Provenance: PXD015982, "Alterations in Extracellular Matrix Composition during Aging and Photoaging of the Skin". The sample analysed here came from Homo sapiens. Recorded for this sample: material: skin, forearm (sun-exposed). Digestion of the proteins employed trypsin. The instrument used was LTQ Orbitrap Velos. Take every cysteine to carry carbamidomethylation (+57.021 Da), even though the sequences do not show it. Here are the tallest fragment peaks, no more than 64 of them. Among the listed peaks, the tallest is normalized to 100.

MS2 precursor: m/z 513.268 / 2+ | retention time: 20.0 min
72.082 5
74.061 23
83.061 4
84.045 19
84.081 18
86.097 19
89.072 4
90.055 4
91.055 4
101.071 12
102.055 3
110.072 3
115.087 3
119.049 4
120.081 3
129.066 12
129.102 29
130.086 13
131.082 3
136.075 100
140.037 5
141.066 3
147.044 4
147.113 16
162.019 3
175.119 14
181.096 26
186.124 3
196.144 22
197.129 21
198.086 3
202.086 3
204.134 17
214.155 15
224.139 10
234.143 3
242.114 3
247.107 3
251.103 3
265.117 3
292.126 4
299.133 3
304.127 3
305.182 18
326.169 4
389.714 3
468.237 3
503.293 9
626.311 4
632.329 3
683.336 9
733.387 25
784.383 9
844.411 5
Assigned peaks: 147.113 = y_1 | 204.134 = y_2 | 305.182 = y_3 | 468.237 = y_4 | 626.311 = y_6 | 683.336 = y_7 | 784.383 = y_8 | 129.102 = y_1-18 | 130.086 = y_1-17 | 186.124 = y_2-18 | 224.139 = b_2-18 | 326.169 = b_3-17 | 101.071 = a_1 | 214.155 = a_2 | 247.107 = TY-18 internal | 265.117 = TY internal | 74.061 = imm T | 84.045 = imm Q-17 | 84.081 = imm K-17 | 86.097 = imm L/I | 136.075 = imm Y
Match: QLTGGTYTGK (99%)
Modifications: none
Elemental formula: C44H72N12O16
Monoisotopic mass: 1024.5189 Da
Matched intensity: 61%
Organism: Homo sapiens
Neutral mass: 1024.521 Da
Order taken from the database: Q1-L2, G5-T6